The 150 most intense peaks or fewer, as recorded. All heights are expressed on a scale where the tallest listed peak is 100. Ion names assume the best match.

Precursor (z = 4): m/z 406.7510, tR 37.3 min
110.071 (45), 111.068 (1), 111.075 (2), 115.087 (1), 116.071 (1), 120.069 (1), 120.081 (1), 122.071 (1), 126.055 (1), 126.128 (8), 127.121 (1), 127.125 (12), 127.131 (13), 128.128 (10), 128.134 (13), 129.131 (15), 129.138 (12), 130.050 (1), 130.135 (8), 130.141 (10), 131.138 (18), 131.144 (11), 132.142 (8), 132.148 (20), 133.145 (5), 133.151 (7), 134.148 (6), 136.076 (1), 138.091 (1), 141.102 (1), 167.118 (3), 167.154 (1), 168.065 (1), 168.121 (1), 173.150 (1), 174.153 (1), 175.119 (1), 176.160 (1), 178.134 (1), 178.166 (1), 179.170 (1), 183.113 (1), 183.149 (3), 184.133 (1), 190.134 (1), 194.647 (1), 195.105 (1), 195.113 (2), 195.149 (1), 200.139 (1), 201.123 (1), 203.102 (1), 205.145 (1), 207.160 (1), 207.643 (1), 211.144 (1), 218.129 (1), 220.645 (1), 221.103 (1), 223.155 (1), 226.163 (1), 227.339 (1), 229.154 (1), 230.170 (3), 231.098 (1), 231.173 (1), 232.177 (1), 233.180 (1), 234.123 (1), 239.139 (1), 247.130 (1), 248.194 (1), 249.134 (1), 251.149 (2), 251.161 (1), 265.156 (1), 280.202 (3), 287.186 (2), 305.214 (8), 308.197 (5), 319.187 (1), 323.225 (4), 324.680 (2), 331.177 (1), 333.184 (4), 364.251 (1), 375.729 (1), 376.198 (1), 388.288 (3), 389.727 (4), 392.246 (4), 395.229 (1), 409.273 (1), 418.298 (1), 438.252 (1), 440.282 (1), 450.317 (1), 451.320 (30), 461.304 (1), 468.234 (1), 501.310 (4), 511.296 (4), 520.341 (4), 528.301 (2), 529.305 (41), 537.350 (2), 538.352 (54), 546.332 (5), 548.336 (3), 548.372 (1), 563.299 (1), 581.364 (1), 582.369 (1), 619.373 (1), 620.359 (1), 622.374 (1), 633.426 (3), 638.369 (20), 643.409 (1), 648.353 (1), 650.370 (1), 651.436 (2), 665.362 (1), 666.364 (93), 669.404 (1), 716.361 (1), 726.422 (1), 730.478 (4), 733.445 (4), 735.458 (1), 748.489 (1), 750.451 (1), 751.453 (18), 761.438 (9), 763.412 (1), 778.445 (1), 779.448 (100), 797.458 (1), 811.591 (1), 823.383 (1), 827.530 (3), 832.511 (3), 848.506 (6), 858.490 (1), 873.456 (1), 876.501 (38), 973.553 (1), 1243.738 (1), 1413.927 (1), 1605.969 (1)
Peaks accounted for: 451.320 y1 +K[TMTpro] | 226.163 y1(2+) | 538.352 y2 +S | 651.436 y3 +L | 748.489 y4 +P | 392.246 b1 +[TMTpro]-S | 529.305 b2 +H | 265.156 b2(2+) | 666.364 b3 +H | 779.448 b4 +L | 876.501 b5 +P | 973.553 b6 +P | 520.341 y2-18 | 633.426 y3-18 | 730.478 y4-18 | 827.530 y5-18 | 511.296 b2-18 | 648.353 b3-18 | 324.680 b3-18(2+) | 761.438 b4-18 | 858.490 b5-18 | 364.251 a1 | 501.310 a2 | 638.369 a3 | 751.453 a4 | 848.506 a5 | 167.118 internal-PP-28 | 183.113 internal-LS-18 | 183.149 internal-LP-28 | 195.113 internal-PP | 201.123 internal-LS | 211.144 internal-LP | 223.155 internal-HL-28 | 251.149 internal-HL | 308.197 internal-LPP | 395.229 internal-PPLS | 110.071 imm. H | 305.214 cleaved tag | 126.128 reporter | 127.121 reporter | 127.125 reporter | 127.131 reporter | 128.128 reporter | 128.134 reporter | 129.131 reporter | 129.138 reporter | 130.135 reporter | 130.141 reporter | 131.138 reporter | 131.144 reporter | 132.142 reporter | 132.148 reporter | 133.145 reporter | 133.151 reporter | 134.148 reporter | 111.075 imm. H iso1 | 168.121 internal-PP-28 iso1
Top candidate: [TMTpro]-SHHLPPLSK[TMTpro] - very high
Modified residues: a TMTpro tag on the N-terminus and a TMTpro tag on K9 | Formula: C62[13C]14H124N16[15N]4O18 | Monoisotopic mass: 1622.9754 Da | Precursor mass error: -0.3 ppm | Cleavages seen: 8 of 8 | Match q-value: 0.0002 | Observed mass: 1622.975 Da | Order not fixed by the main ion series: none

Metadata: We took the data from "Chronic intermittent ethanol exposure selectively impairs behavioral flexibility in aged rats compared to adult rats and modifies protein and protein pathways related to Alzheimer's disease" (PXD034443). Taxonomy: Rattus norvegicus. Recorded for this sample: material: hippocampus; time: young adult (8 weeks old at start); tmt mix: ethanol gavage and water gavage rats; fraction: 12. Proteins were cut into peptides with trypsin. For these measurements the instrument was Q Exactive HF.